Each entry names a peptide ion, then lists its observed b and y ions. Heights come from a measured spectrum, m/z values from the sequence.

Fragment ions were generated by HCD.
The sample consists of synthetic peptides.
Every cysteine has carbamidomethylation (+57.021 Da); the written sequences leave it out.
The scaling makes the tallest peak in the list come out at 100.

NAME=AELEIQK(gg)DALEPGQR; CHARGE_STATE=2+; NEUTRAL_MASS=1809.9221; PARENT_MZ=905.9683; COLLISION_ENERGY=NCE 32
[175.1190, 5] <y(1)>
[201.0870, 20] <b(2)>
[303.1775, 2] <y(2)>
[314.1711, 17] <b(3)>
[360.1990, 3] <y(3)>
[443.2137, 27] <b(4)>
[457.2518, 100] <y(4)>
[556.2977, 7] <b(5)>
[564.2938, 2] <y(9)^2>
[586.2944, 21] <y(5)>
[628.3231, 3] <y(10)^2>
[684.3563, 3] <b(6)>
[684.8651, 3] <y(11)^2>
[699.3784, 12] <y(6)>
[770.4155, 24] <y(7)>
[885.4424, 35] <y(8)>
[926.4942, 2] <b(7)>
[1041.5211, 2] <b(8)>
[1112.5582, 2] <b(9)>
[1127.5803, 30] <y(9)>
[1225.6423, 2] <b(10)>
[1255.6389, 35] <y(10)>
[1354.6849, 2] <b(11)>
[1368.7230, 16] <y(11)>
[1497.7656, 6] <y(12)>
[1610.8496, 1] <y(13)>

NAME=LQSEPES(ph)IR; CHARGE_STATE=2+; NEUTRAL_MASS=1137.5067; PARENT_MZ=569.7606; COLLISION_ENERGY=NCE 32
[175.1190, 25] <y(1)>
[242.1499, 100] <b(2)>
[288.2030, 32] <y(2)>
[329.1819, 20] <b(3)>
[341.1520, 27] <y(5)^2>
[458.2245, 4] <b(4)>
[681.2968, 62] <y(5)>
[810.3394, 4] <y(6)>
[897.3713, 75] <y(7)>

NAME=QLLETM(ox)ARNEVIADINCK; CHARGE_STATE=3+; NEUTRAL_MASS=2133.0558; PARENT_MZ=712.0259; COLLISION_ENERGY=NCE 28
[147.1128, 11] <y(1)>
[242.1499, 26] <b(2)>
[307.1435, 13] <y(2)>
[355.2340, 11] <b(3)>
[421.1864, 16] <y(3)>
[534.2704, 26] <y(4)>
[601.7953, 3] <b(10)^2>
[649.2974, 29] <y(5)>
[651.3295, 8] <b(11)^2>
[666.3405, 11] <y(11)^2>
[701.8590, 13] <y(12)^2>
[720.3345, 53] <y(6)>
[775.3767, 18] <y(13)^2>
[825.9005, 53] <y(14)^2>
[833.4186, 55] <y(7)>
[890.4218, 47] <y(15)^2>
[932.4870, 13] <y(8)>
[946.9639, 100] <y(16)^2>

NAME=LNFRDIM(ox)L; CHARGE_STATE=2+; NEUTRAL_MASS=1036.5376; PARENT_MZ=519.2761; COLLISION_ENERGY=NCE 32
[132.1019, 25] <y(1)>
[228.1343, 34] <b(2)>
[279.1373, 36] <y(2)>
[323.6690, 16] <b(5)^2>
[380.2110, 4] <b(6)^2>
[453.7287, 3] <b(7)^2>
[531.3038, 8] <b(4)>
[646.3307, 100] <b(5)>
[663.3494, 17] <y(5)>
[759.4148, 98] <b(6)>
[810.4178, 72] <y(6)>
[906.4502, 44] <b(7)>
[924.4608, 70] <y(7)>

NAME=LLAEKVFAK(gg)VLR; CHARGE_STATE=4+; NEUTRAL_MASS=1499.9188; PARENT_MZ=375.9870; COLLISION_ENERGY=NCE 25
[175.1190, 43] <y(1)>
[227.1754, 50] <b(2)>
[288.2030, 66] <y(2)>
[350.7269, 18] <y(5)^2>
[387.2714, 89] <y(3)>
[424.2610, 34] <y(6)^2>
[463.2855, 21] <y(11)^3>
[537.8428, 32] <y(8)^2>
[602.3641, 61] <y(9)^2>
[629.4093, 31] <y(4)>
[637.8826, 100] <y(10)^2>
[700.4464, 17] <y(5)>
[847.5148, 41] <y(6)>
[946.5833, 20] <y(7)>

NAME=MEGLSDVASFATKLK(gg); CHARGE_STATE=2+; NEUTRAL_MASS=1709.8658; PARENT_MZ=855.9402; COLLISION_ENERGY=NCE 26
[261.0904, 13] <b(2)>
[261.1557, 42] <y(1)>
[318.1118, 30] <b(3)>
[374.2398, 22] <y(2)>
[431.1959, 23] <b(4)>
[502.3347, 20] <y(3)>
[603.3824, 28] <y(4)>
[633.2549, 14] <b(6)>
[674.4196, 42] <y(5)>
[725.8986, 22] <y(13)^2>
[732.3232, 22] <b(7)>
[790.4199, 13] <y(14)^2>
[803.3604, 20] <b(8)>
[821.4880, 29] <y(6)>
[908.5200, 71] <y(7)>
[979.5571, 100] <y(8)>
[1078.6255, 32] <y(9)>
[1108.4979, 8] <b(11)>
[1193.6525, 27] <y(10)>
[1280.6844, 65] <y(11)>
[1337.6406, 10] <b(13)>
[1450.7246, 33] <b(14)>

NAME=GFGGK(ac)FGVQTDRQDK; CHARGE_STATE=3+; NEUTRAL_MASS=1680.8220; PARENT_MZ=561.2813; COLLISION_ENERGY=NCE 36
[147.1128, 74] <y(1)>
[205.0972, 37] <b(2)>
[262.1397, 13] <y(2)>
[445.7200, 13] <y(7)^2>
[523.7649, 43] <y(9)^2>
[546.2994, 42] <y(4)>
[597.2991, 78] <y(10)^2>
[661.3264, 15] <y(5)>
[682.3519, 18] <y(11)^2>
[739.3734, 72] <y(13)^2>
[762.3741, 59] <y(6)>
[890.4326, 80] <y(7)>
[989.5010, 15] <y(8)>
[1046.5225, 100] <y(9)>
[1193.5909, 61] <y(10)>

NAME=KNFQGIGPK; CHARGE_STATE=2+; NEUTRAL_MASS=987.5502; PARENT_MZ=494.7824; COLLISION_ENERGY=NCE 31
[147.1128, 30] <y(1)>
[243.1452, 7] <b(2)>
[244.1656, 17] <y(2)>
[301.1870, 38] <y(3)>
[390.2136, 3] <b(3)>
[414.2711, 6] <y(4)>
[471.2926, 25] <y(5)>
[518.2722, 3] <b(4)>
[575.2936, 3] <b(5)>
[599.3511, 16] <y(6)>
[688.3777, 6] <b(6)>
[745.3992, 6] <b(7)>
[746.4196, 57] <y(7)>
[842.4519, 3] <b(8)>
[860.4625, 100] <y(8)>

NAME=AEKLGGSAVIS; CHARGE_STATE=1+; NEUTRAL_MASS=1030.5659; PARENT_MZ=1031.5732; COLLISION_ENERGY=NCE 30
[201.0870, 6] <b(2)>
[329.1819, 15] <b(3)>
[442.2660, 49] <b(4)>
[499.2875, 23] <b(5)>
[556.3090, 23] <b(6)>
[643.3409, 29] <b(7)>
[703.3985, 7] <y(8)>
[714.3781, 53] <b(8)>
[813.4465, 100] <b(9)>
[831.4935, 17] <y(9)>
[926.5306, 71] <b(10)>

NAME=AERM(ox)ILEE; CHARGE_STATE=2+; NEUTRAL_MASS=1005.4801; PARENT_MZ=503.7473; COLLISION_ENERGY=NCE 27
[148.0604, 48] <y(1)>
[201.0870, 4] <b(2)>
[252.6154, 1] <b(4)^2>
[277.1030, 16] <y(2)>
[309.1574, 18] <b(5)^2>
[357.1881, 4] <b(3)>
[365.6995, 15] <b(6)^2>
[390.1871, 5] <y(3)>
[430.2207, 13] <b(7)^2>
[617.3076, 63] <b(5)>
[730.3916, 100] <b(6)>
[806.4077, 6] <y(6)>
[859.4342, 58] <b(7)>
[935.4503, 1] <y(7)>

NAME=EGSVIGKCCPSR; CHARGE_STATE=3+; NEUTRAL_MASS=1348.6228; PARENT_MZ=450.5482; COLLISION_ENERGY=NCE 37
[175.1190, 19] <y(1)>
[180.1055, 2] <y(3)^2>
[187.0713, 5] <b(2)>
[262.1510, 5] <y(2)>
[274.1034, 3] <b(3)>
[340.1362, 7] <y(5)^2>
[359.2037, 54] <y(3)>
[404.1837, 21] <y(6)^2>
[432.6944, 57] <y(7)^2>
[489.2364, 19] <y(8)^2>
[519.2344, 46] <y(4)>
[588.2628, 3] <b(11)^2>
[679.2650, 100] <y(5)>
[807.3600, 6] <y(6)>
[864.3815, 32] <y(7)>
[977.4655, 5] <y(8)>

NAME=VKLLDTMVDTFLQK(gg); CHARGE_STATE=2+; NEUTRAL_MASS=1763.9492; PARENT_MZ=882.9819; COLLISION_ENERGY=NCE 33
[228.1707, 28] <b(2)>
[261.1557, 100] <y(1)>
[341.2547, 24] <b(3)>
[389.2143, 47] <y(2)>
[454.3388, 8] <b(4)>
[502.2984, 31] <y(3)>
[558.8021, 3] <b(10)^2>
[569.3657, 13] <b(5)>
[632.3363, 5] <b(11)^2>
[649.3668, 10] <y(4)>
[670.4134, 4] <b(6)>
[750.4145, 10] <y(5)>
[801.4539, 14] <b(7)>
[833.4476, 3] <y(13)^2>
[865.4414, 14] <y(6)>
[900.5223, 14] <b(8)>
[964.5098, 8] <y(7)>
[1015.5493, 14] <b(9)>
[1095.5503, 4] <y(8)>
[1116.5969, 13] <b(10)>
[1196.5980, 7] <y(9)>
[1263.6653, 20] <b(11)>
[1311.6249, 11] <y(10)>
[1376.7494, 15] <b(12)>
[1424.7090, 8] <y(11)>
[1504.8080, 10] <b(13)>
[1537.7931, 6] <y(12)>

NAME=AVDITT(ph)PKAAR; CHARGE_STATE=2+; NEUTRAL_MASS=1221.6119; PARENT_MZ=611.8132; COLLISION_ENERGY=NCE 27
[171.1128, 20] <b(2)>
[175.1190, 19] <y(1)>
[286.1397, 51] <b(3)>
[317.1932, 11] <y(3)>
[399.2238, 15] <b(4)>
[412.7049, 11] <y(7)^2>
[469.2470, 51] <y(8)^2>
[500.2715, 8] <b(5)>
[526.7604, 87] <y(9)^2>
[542.3409, 100] <y(5)>
[576.2946, 23] <y(10)^2>
[723.3549, 10] <y(6)>
[824.4026, 44] <y(7)>
[937.4866, 14] <y(8)>
[1052.5135, 28] <y(9)>